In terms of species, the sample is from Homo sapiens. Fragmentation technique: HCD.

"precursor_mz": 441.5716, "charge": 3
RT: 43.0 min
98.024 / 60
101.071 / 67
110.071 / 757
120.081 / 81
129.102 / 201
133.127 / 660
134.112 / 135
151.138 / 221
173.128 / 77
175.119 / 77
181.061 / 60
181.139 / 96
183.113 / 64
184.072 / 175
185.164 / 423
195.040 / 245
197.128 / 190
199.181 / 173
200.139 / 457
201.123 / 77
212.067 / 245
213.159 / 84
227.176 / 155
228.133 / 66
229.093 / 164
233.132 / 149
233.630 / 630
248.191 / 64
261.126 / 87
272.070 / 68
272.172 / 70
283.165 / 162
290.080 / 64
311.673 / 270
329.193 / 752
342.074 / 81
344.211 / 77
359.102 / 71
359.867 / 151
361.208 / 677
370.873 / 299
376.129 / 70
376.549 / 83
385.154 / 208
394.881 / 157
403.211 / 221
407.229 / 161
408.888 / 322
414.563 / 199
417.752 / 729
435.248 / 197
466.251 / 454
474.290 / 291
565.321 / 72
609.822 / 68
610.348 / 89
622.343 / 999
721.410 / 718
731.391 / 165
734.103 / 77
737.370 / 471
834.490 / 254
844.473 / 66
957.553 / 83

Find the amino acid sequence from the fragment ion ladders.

At charge 3+, a precursor m/z of 441.5716 gives a neutral mass of 1321.693 Da.

y series from the C-terminal end, starting value H2O + H+ (19.018):
y1 175.119: +156.101 = R
y2 272.172: +97.053 = P
y3 329.193: +57.021 = G
y4 466.251: +137.058 = H
y5 565.321: +99.070 = V
y6 622.343: +57.022 = G
y7 721.410: +99.067 = V
y8 834.490: +113.080 = L/I
Beyond the last y ion, up to the whole peptide (MH+): 488.21 = an unread stretch

Take a proton (1.007) as the start and read the b series from the N-terminus:
b2 229.093: +228.086 = a gap, perhaps M + P, or N + N
b3 376.129: +147.036 = M(+15.99)

Across the two ladders, b 376.129 to the complement of y 834.490: 113.09 = L/I

So far the sequence reads [228.086 Da]M(+15.99)LLVGVHGPR, with masses in place of the unread parts. Each L may be isoleucine.

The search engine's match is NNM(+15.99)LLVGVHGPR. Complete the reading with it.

The gap of 228.086 is NN, calculated 228.086.
Its calculated mass is 1321.692 Da, and the precursor gives 1321.693.

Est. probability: 99%
Explained peaks: 110.07 immonium H, 175.12 y1, 185.16 int. LV-CO, 199.18 int. LL-CO, 212.07 b2-NH3, 213.16 int. LV, 227.18 int. LL, 229.09 b2, 233.13 int. M(+15.99)L-CO, 233.63 y4++, 261.13 int. M(+15.99)L, 272.17 y2, 283.17 y5++, 311.67 y6++, 329.19 y3, 359.10 b3-NH3, 361.21 y7++, 376.13 b3, 417.75 y8++, 466.25 y4, 474.29 y9++, 565.32 y5, 622.34 y6, 721.41 y7, 834.49 y8